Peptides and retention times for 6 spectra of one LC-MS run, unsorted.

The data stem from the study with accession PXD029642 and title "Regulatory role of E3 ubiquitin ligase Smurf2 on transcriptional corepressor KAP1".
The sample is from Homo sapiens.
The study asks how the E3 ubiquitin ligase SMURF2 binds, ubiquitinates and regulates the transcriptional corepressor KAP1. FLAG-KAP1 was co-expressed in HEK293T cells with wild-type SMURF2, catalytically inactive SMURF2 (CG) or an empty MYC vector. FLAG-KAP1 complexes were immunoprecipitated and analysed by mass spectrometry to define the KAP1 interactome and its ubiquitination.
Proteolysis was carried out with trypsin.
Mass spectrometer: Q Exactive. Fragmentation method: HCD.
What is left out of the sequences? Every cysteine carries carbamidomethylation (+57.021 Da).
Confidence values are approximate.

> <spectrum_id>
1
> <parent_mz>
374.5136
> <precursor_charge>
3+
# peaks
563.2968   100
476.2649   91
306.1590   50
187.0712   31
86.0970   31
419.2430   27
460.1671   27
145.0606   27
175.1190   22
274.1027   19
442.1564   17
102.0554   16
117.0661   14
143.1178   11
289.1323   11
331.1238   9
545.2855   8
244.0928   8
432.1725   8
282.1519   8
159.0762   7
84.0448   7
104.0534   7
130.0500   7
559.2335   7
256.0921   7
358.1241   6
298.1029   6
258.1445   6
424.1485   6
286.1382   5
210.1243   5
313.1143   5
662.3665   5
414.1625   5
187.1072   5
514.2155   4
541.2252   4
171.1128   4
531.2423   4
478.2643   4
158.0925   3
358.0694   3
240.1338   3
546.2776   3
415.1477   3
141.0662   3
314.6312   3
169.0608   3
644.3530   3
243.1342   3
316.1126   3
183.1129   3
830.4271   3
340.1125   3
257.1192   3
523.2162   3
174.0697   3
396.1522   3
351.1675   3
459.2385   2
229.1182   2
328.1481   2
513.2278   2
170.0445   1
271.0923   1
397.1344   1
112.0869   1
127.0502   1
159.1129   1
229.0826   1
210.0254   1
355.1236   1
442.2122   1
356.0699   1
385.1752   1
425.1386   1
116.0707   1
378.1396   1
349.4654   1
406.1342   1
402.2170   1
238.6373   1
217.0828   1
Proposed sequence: SGEGEVSGLMR
Certainty: confident
Assigned peaks:
m/z 175.12: y_1
m/z 306.16: y_2
m/z 419.24: y_3
m/z 210.12: y_3++
m/z 476.26: y_4
m/z 238.64: y_4++
m/z 563.30: y_5
m/z 282.15: y_5++
m/z 662.37: y_6
m/z 145.06: b_2
m/z 274.10: b_3
m/z 331.12: b_4
m/z 460.17: b_5
m/z 559.23: b_6
m/z 158.09: y_1-NH3
m/z 289.13: y_2-NH3
m/z 402.22: y_3-NH3
m/z 459.24: y_4-NH3
m/z 545.29: y_5-H2O
m/z 644.35: y_6-H2O
m/z 127.05: b_2-H2O
m/z 256.09: b_3-H2O
m/z 313.11: b_4-H2O
m/z 442.16: b_5-H2O
m/z 541.23: b_6-H2O
m/z 117.07: a_2
m/z 432.17: a_5
m/z 531.24: a_6
m/z 143.12: int(GL-CO)
m/z 159.08: int(GE-CO)
m/z 159.11: int(VS-CO)
m/z 169.06: int(GE-H2O)
m/z 171.11: int(GL)
m/z 187.07: int(GE)
m/z 187.11: int(VS)
m/z 229.12: int(EV)
m/z 240.13: int(SGL-H2O)
m/z 244.09: int(GEG)
m/z 258.14: int(SGL)
m/z 286.14: int(GEV)
m/z 298.10: int(EGE-H2O)
m/z 316.11: int(EGE)
m/z 84.04: Imm-E-H2O
m/z 86.10: Imm-L/I
m/z 102.06: Imm-E
m/z 104.05: Imm-M
m/z 112.09: Imm-R-NH3
Recorded at 39.1 min

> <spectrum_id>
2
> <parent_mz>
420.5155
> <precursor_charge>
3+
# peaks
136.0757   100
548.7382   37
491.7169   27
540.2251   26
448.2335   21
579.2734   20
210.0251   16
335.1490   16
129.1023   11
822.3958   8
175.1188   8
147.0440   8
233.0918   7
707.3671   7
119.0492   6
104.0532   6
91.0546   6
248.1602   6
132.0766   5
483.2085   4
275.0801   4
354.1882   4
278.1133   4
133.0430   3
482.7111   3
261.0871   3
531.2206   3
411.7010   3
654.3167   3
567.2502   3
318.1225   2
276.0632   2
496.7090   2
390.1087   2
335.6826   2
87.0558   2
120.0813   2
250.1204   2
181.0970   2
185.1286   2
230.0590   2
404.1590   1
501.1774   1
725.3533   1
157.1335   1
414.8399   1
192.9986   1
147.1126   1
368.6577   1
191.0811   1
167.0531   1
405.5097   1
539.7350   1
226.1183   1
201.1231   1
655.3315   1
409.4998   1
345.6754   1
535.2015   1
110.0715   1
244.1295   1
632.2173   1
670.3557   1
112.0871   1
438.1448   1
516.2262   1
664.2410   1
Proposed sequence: YNCDKMICR
Certainty: confident
Assigned peaks:
m/z 175.12: y_1
m/z 335.15: y_2
m/z 448.23: y_3
m/z 579.27: y_4
m/z 707.37: y_5
m/z 354.19: y_5++
m/z 822.40: y_6
m/z 411.70: y_6++
m/z 491.72: y_7++
m/z 548.74: y_8++
m/z 278.11: b_2
m/z 438.14: b_3
m/z 318.12: y_2-NH3
m/z 345.68: y_5-NH3++
m/z 482.71: y_7-H2O++
m/z 483.21: y_7-NH3++
m/z 539.74: y_8-H2O++
m/z 540.23: y_8-NH3++
m/z 261.09: b_2-NH3
m/z 664.24: b_5-NH3
m/z 250.12: a_2
m/z 414.84: parent-NH3+++
m/z 244.13: int(DK)
m/z 275.08: int(NC)
m/z 276.06: int(CD)
m/z 390.11: int(NCD)
m/z 404.16: int(CDK)
m/z 535.20: int(CDKM)
m/z 87.06: Imm-N
m/z 104.05: Imm-M
m/z 112.09: Imm-R-NH3
m/z 133.04: Imm-C(cam)
m/z 136.08: Imm-Y
Recorded at 26.8 min

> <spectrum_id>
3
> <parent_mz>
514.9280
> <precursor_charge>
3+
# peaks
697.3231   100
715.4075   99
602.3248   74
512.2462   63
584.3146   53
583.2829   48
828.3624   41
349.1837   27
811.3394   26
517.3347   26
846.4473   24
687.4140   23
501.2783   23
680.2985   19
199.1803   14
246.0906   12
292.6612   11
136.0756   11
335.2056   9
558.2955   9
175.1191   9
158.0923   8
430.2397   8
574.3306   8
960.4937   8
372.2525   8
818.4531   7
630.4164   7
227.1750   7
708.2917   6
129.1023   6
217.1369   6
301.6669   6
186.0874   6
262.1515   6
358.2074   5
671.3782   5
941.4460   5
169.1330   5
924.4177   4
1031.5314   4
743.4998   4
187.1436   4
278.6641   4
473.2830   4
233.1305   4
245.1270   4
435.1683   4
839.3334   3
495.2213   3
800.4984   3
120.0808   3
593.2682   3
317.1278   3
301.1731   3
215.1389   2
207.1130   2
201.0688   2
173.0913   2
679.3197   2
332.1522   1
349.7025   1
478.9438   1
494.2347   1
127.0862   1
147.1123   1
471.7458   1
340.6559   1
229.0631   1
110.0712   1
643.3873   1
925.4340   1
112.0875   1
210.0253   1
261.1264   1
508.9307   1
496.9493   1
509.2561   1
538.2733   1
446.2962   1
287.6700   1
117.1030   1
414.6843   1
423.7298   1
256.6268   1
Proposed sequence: RTTAATLMNAYSSR
Certainty: confident
Assigned peaks:
m/z 175.12: y_1
m/z 262.15: y_2
m/z 349.18: y_3
m/z 512.25: y_4
m/z 256.63: y_4++
m/z 583.28: y_5
m/z 697.32: y_6
m/z 828.36: y_7
m/z 414.68: y_7++
m/z 941.45: y_8
m/z 430.24: b_4
m/z 501.28: b_5
m/z 602.32: b_6
m/z 301.67: b_6++
m/z 715.41: b_7
m/z 358.21: b_7++
m/z 846.45: b_8
m/z 423.73: b_8++
m/z 960.49: b_9
m/z 1031.53: b_10
m/z 158.09: y_1-NH3
m/z 245.13: y_2-NH3
m/z 332.15: y_3-NH3
m/z 494.23: y_4-H2O
m/z 495.22: y_4-NH3
m/z 679.32: y_6-H2O
m/z 680.30: y_6-NH3
m/z 340.66: y_6-NH3++
m/z 811.34: y_7-NH3
m/z 924.42: y_8-NH3
m/z 207.11: b_4-NH3++
m/z 584.31: b_6-H2O
m/z 292.66: b_6-H2O++
m/z 471.75: b_9-H2O++
m/z 473.28: a_5
m/z 574.33: a_6
m/z 687.41: a_7
m/z 818.45: a_8
m/z 508.93: parent-H2O+++
m/z 509.26: parent-NH3+++
m/z 173.09: int(TA)
m/z 186.09: int(NA)
m/z 187.14: int(TL-CO)
m/z 215.14: int(TL)
m/z 246.09: int(MN)
m/z 317.13: int(MNA)
m/z 112.09: Imm-R-NH3
m/z 136.08: Imm-Y
Recorded at 43.1 min

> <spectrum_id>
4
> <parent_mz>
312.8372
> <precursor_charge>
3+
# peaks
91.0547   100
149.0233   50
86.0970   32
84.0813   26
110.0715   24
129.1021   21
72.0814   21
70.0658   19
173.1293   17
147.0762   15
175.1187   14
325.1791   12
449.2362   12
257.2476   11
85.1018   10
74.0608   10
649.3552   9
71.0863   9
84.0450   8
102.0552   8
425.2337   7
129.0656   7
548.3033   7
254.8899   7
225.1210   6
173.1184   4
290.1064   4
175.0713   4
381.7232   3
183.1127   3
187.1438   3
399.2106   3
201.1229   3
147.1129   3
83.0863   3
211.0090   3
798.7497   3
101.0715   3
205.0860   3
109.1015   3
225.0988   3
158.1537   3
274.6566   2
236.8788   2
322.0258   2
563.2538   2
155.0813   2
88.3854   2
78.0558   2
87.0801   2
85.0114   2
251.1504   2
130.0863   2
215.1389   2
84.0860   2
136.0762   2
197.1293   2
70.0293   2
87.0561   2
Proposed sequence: SSLTVHHR
Certainty: confident
Assigned peaks:
m/z 175.12: y_1
m/z 449.24: y_3
m/z 225.12: y_3++
m/z 548.30: y_4
m/z 274.66: y_4++
m/z 649.36: y_5
m/z 325.18: y_5++
m/z 381.72: y_6++
m/z 425.23: y_7++
m/z 175.07: b_2
m/z 147.08: a_2
m/z 72.08: Imm-V
m/z 74.06: Imm-T
m/z 86.10: Imm-L/I
m/z 110.07: Imm-H
Recorded at 10.7 min

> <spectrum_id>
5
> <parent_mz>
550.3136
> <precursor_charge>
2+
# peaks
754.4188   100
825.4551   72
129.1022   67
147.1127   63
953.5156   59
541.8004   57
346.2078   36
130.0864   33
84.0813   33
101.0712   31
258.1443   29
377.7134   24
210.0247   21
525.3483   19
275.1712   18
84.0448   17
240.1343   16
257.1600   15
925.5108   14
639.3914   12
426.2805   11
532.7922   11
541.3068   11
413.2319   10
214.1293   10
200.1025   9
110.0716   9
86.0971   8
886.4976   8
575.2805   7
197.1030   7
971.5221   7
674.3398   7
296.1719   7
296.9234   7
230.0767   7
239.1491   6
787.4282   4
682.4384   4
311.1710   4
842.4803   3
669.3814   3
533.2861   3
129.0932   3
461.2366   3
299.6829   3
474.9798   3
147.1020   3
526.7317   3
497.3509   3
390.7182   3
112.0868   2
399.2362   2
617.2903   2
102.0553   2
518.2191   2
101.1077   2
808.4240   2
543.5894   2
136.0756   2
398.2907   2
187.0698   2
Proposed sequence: GRVLVNDAQK
Certainty: confident
Assigned peaks:
m/z 147.11: y_1
m/z 275.17: y_2
m/z 346.21: y_3
m/z 461.24: y_4
m/z 575.28: y_5
m/z 674.34: y_6
m/z 787.43: y_7
m/z 886.50: y_8
m/z 214.13: b_2
m/z 426.28: b_4
m/z 525.35: b_5
m/z 639.39: b_6
m/z 754.42: b_7
m/z 377.71: b_7++
m/z 825.46: b_8
m/z 413.23: b_8++
m/z 953.52: b_9
m/z 129.10: y_1-H2O
m/z 130.09: y_1-NH3
m/z 257.16: y_2-H2O
m/z 258.14: y_2-NH3
m/z 197.10: b_2-NH3
m/z 296.17: b_3-NH3
m/z 808.42: b_8-NH3
m/z 497.35: a_5
m/z 541.31: parent-H2O++
m/z 541.80: parent-NH3++
m/z 187.07: int(DA)
m/z 200.10: int(AQ)
m/z 230.08: int(ND)
m/z 84.04: Imm-Q-NH3
m/z 84.08: Imm-K-NH3
m/z 86.10: Imm-L/I
m/z 101.07: Imm-Q
m/z 101.11: Imm-K
m/z 112.09: Imm-R-NH3
Recorded at 19.8 min

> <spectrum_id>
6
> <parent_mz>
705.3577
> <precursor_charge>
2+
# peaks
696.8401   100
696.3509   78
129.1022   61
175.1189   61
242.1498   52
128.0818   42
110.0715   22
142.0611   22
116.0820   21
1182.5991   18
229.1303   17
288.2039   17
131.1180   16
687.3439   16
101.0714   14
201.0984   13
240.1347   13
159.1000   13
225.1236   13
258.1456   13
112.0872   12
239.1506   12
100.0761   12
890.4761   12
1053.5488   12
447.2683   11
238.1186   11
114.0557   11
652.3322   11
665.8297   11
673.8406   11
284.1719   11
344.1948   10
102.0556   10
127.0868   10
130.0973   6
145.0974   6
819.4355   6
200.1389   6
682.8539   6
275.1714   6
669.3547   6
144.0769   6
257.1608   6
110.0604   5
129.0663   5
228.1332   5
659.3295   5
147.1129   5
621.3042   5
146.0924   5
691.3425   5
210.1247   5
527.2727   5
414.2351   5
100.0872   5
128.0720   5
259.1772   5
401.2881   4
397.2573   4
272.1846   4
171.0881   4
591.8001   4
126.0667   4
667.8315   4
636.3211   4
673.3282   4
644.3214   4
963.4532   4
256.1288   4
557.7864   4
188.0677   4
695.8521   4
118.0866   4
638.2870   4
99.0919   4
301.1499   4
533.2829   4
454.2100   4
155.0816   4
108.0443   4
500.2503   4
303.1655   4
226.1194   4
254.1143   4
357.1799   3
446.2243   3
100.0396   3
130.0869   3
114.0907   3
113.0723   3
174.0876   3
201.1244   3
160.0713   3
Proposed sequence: QVEYAKEDGSKR
Certainty: confident
Assigned peaks:
m/z 175.12: y_1
m/z 447.27: y_4
m/z 691.34: y_6
m/z 819.44: y_7
m/z 890.48: y_8
m/z 1053.55: y_9
m/z 527.27: y_9++
m/z 1182.60: y_10
m/z 591.80: y_10++
m/z 228.13: b_2
m/z 357.18: b_3
m/z 963.45: b_8
m/z 673.33: y_6-H2O
m/z 210.12: b_2-H2O
m/z 101.07: a_1
m/z 200.14: a_2
m/z 696.35: parent-H2O++
m/z 696.84: parent-NH3++
m/z 102.06: Imm-E
m/z 112.09: Imm-R-NH3
Recorded at 15.2 min